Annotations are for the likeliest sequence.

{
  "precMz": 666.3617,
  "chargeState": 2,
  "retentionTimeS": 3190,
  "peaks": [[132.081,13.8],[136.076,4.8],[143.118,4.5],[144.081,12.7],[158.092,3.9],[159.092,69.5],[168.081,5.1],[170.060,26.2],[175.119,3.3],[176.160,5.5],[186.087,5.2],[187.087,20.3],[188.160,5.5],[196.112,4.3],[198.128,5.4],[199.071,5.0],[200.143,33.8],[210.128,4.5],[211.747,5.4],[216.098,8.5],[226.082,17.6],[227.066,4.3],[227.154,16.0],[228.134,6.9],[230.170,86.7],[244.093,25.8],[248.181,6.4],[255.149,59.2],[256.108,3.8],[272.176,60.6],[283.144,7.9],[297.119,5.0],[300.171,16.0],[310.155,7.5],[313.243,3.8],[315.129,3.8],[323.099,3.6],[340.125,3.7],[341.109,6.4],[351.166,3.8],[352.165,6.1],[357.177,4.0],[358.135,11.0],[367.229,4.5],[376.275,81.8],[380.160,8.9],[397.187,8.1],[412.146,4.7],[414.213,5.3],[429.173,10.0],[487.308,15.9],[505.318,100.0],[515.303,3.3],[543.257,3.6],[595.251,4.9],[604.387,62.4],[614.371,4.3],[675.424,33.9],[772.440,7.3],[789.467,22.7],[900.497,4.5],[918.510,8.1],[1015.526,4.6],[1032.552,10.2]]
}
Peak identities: y1 (376.275), y2 (505.318), y3 (604.387), y4 (675.424), y5 (789.467), y6 (918.510), y7 (1032.552), b2 (300.171), b3 (414.213), b4 (543.257), y2-H2O (487.308), y5-NH3 (772.440), y6-H2O (900.497), y7-NH3 (1015.526), b3-NH3 (397.187), a2 (272.176), internal-NA-CO (158.092), internal-NA (186.087), internal-NE-CO (216.098), internal-NE-H2O (226.082), internal-LN (228.134), internal-NE (244.093), internal-ENA-H2O (297.119), internal-ENA (315.129), internal-NEN-H2O (340.125), internal-LNE (357.177), internal-NEN (358.135), internal-NENA (429.173), immonium W (159.092), whole tag (230.170)
Assignment: WLNENAVEK(+229.16) - confident, 99%
Modifications: a TMT 6/10/11-plex tag on K9 | Monoisotopic mass: 1330.7084 Da | Error: +0.3 ppm | Order not fixed by the main ion series: W1-L2

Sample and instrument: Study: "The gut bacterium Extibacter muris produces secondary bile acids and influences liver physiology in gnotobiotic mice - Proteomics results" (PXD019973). organism=Mus musculus. Sample conditions: material: liver. The peptides come from proteins digested with trypsin. MS instrument: Q Exactive HF.